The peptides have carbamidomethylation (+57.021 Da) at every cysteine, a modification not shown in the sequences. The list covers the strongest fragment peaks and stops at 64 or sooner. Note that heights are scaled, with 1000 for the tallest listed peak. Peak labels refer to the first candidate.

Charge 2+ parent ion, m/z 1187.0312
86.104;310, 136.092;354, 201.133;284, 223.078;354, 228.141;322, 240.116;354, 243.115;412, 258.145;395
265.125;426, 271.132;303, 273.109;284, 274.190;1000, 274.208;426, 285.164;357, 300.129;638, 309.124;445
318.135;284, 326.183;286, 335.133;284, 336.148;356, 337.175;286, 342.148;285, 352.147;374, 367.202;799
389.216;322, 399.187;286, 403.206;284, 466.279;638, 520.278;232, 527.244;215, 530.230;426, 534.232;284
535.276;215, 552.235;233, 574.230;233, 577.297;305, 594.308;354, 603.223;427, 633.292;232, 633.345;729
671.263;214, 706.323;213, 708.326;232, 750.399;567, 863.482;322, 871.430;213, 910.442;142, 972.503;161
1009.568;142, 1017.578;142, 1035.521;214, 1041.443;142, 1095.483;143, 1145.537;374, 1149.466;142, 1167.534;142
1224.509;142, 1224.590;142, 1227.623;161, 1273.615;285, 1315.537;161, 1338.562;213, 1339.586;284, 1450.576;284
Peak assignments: 274.190 [y2], 389.216 [y3], 520.278 [y4], 633.345 [y5], 1167.534 [y10], 1224.590 [y11], 1338.562 [y12], 1035.521 [b9], 1339.586 [y12 isotope]
Peptide candidates:
1. ISETYAIEQNGYQAGDLMDVR (probable)
Molecular formula: C101H157N27O37S
Share of listed intensity explained: 16%
Backbone bonds with an ion: 7 of 20
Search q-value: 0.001
Protein: Flagellar hook protein FlgE (flgE, P50610)
Residues: 587-607
Protein's organism: Helicobacter pylori
Residues the ladder does not order: I1-Q9, Y12-D16, V20-R21

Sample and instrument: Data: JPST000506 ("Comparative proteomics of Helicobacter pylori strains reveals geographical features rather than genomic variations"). Sample conditions: organism: Helicobacter pylori. Proteins were cut into peptides with trypsin.